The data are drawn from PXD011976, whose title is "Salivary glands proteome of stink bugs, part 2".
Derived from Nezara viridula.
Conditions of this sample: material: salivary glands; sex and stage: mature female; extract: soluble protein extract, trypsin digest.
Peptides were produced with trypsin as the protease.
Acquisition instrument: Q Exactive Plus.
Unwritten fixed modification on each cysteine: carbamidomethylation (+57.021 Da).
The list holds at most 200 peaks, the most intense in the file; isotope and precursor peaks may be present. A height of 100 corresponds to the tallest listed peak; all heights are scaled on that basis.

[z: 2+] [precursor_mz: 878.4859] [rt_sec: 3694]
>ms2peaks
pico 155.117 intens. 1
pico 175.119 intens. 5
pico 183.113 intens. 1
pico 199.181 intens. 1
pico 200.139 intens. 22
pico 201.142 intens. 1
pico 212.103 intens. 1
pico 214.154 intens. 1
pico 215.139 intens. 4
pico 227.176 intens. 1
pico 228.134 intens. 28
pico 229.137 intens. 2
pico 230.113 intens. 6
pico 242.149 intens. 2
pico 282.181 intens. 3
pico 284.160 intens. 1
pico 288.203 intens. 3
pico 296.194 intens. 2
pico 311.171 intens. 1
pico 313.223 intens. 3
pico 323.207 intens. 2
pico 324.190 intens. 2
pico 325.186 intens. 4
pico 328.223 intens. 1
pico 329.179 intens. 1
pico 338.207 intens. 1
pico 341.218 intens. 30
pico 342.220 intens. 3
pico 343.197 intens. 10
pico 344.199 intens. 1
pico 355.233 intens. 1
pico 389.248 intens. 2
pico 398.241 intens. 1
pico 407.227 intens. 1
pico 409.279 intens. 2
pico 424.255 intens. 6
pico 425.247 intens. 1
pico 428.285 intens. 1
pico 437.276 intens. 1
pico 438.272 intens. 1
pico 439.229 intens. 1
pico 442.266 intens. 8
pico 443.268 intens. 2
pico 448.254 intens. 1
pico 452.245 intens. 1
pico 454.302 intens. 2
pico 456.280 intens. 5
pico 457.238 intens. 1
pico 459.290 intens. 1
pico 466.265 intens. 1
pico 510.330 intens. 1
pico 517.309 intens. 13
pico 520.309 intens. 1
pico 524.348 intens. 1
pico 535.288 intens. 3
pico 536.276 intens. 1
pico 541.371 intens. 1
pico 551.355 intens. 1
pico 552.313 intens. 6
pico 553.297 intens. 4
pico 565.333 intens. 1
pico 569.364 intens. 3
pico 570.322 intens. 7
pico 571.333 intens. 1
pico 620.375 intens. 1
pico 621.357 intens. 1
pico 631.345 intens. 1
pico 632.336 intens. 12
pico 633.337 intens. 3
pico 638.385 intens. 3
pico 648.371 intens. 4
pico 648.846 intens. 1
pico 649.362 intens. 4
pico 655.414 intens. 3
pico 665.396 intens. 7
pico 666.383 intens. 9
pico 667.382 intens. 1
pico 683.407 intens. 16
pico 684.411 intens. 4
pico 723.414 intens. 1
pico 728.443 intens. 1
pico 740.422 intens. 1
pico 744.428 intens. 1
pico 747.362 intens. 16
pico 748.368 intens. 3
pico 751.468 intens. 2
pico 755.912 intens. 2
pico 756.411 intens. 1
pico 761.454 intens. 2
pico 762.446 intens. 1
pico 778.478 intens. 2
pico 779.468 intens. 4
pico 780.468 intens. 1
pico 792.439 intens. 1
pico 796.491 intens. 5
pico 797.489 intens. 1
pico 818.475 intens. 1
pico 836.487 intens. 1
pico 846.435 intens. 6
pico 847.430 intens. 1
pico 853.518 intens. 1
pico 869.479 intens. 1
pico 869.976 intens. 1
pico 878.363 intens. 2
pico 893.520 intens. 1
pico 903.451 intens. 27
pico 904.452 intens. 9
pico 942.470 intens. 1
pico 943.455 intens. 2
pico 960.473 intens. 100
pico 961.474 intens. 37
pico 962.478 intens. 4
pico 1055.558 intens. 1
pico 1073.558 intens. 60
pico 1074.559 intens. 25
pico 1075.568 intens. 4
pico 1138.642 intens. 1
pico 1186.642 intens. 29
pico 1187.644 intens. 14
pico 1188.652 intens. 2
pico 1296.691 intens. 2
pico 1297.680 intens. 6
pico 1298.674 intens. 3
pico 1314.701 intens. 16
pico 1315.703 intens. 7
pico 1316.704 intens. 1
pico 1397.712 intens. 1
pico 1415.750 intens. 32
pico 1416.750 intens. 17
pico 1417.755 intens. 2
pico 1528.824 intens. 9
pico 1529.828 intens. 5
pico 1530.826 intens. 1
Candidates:
1. NLLTQLLGGVDDQTLR [0.99]
PTMs: none; Elemental formula: C75H130N22O26; Calculated monoisotopic mass: 1754.9527 Da; Explained intensity: 91%; From protein: Eukaryotic translation initiation factor 3 subunit K (NEZAVI_LOCUS6235, A0A9P0MIB3); Location: 156-171; Protein's organism: Nezara viridula; Precursor neutral mass: 1754.957 Da; Order not fixed by the main ion series: N1-L2
Interpreted peaks: y1 = 175.119, int. LL-CO = 199.181, a2 = 200.139, a2 isotope = 201.142, int. TQ-H2O = 212.103, int. QL-CO = 214.154, int. LT = 215.139, int. LL = 227.176, b2 = 228.134, b2 isotope = 229.137, int. TQ = 230.113, int. QL = 242.149, y2 = 288.203, a3 = 313.223, b3-H2O = 323.207, b3-NH3 = 324.190, int. LTQ-H2O = 325.186, int. LLT = 328.223, b3 = 341.218, b3 isotope = 342.220, int. LTQ = 343.197, int. LTQ isotope = 344.199, int. QLL = 355.233, y3 = 389.248, b4-H2O = 424.255, b4 = 442.266, b4 isotope = 443.268, int. LLTQ = 456.280, y4 = 517.309, b5-H2O = 552.313, b5-NH3 = 553.297, b5 = 570.322, y5 = 632.336, y5 isotope = 633.337, y12-H2O(2+) = 648.846, a6 = 655.414, b6-H2O = 665.396, b6-NH3 = 666.383, b6-NH3 isotope = 667.382, b6 = 683.407, b6 isotope = 684.411, y6 = 747.362, y6 isotope = 748.368, y14-H2O(2+) = 755.912, y14-H2O(2+) isotope = 756.411, b7-H2O = 778.478, b7-NH3 = 779.468, b7-NH3 isotope = 780.468, b7 = 796.491, b7 isotope = 797.489, b8-NH3 = 836.487, y7 = 846.435, b8 = 853.518, p-H2O(2+) = 869.479, p-H2O(2+) isotope = 869.976, y8 = 903.451, y8 isotope = 904.452, y9-H2O = 942.470, y9-NH3 = 943.455, y9 = 960.473, y9 isotope = 961.474, y9 2nd isotope = 962.478, y10 = 1073.558, y10 isotope = 1074.559, y10 2nd isotope = 1075.568, y11 = 1186.642, y11 isotope = 1187.644, y11 2nd isotope = 1188.652, y12-H2O = 1296.691, y12-NH3 = 1297.680, y12-NH3 isotope = 1298.674, y12 = 1314.701, y12 isotope = 1315.703, y12 2nd isotope = 1316.704, y13 = 1415.750, y13 isotope = 1416.750, y13 2nd isotope = 1417.755, y14 = 1528.824, y14 isotope = 1529.828, y14 2nd isotope = 1530.826